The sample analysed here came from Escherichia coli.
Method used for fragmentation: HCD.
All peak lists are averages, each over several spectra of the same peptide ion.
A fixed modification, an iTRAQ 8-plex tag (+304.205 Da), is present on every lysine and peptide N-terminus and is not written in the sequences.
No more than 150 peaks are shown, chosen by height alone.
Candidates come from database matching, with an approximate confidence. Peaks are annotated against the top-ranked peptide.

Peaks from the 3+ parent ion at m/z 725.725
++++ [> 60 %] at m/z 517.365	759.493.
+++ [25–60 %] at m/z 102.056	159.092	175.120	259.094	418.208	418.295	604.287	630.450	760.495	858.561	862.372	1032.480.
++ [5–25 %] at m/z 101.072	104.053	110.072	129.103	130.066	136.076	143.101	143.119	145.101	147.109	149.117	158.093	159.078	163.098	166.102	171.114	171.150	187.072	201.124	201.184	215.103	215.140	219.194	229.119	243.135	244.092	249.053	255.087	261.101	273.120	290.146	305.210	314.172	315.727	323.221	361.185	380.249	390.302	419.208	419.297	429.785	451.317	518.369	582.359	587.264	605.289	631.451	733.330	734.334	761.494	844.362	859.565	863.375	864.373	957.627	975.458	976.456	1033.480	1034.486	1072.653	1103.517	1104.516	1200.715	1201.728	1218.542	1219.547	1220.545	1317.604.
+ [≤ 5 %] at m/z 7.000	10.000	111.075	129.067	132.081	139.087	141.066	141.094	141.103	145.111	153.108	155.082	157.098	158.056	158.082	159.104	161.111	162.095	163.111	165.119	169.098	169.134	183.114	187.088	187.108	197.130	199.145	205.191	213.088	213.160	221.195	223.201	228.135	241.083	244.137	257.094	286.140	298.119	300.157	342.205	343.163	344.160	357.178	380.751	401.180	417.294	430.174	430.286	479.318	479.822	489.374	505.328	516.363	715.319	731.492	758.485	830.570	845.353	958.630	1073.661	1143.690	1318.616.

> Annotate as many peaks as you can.
759.493 b4
517.365 b2
175.120 y1
418.295 b1
862.372 y7
858.561 b5
630.450 b3
259.094 internal EE
1032.480 y9
760.495 b4 M+1
604.287 y5
102.056 imm E
418.208 y4
159.092 imm W
733.330 y6
1218.542 y11
1033.480 y9 M+1
243.135 internal LE
863.375 y7 M+1
1103.517 y10
859.565 b5 M+1
1219.547 y11 M+1
143.119 internal GI-CO
518.369 b2 M+1
605.289 y5 M+1
1200.715 b9
305.210 cleaved tag
631.451 b3 M+1
1104.516 y10 M+1
215.103 internal VD
975.458 y8
244.092 internal DAG
734.334 y6 M+1
1072.653 b7
314.172 internal VVD
187.072 internal DA
1317.604 y12
201.124 internal EV-CO
957.627 b6
171.150 internal VV-CO
419.297 b1 M+1
171.114 internal GI
273.120 y2-NH3
1034.486 y9 M+2
761.494 b4 M+2
290.146 y2
158.093 y1-NH3
844.362 y7-H2O
1201.728 b9 M+1
159.078 internal DA-CO
361.185 y3
1220.545 y11 M+2
864.373 y7 M+2
390.302 a1
419.208 y4 M+1
215.140 internal LE-CO
229.119 internal EV
976.456 y8 M+1
101.072 internal AG-CO
587.264 y5-NH3
1073.661 b7 M+1
286.140 internal VDA
489.374 a2
241.083 internal EE-H2O
731.492 a4
1318.616 y12 M+1
715.319 y6-H2O
199.145 internal VV
342.205 internal VLE
830.570 a5
958.630 b6 M+1
401.180 y4-NH3
343.163 internal VDAG
845.353 y7-NH3
1143.690 b8
344.160 y3-NH3
129.067 internal AG
300.157 internal GIE
213.160 internal VL
430.174 internal WGAD
244.137 internal LE M+1
357.178 internal DAGI
187.108 internal VD-CO

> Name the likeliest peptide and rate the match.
{"LVLEVVDAGIEEWGADR": "secure"}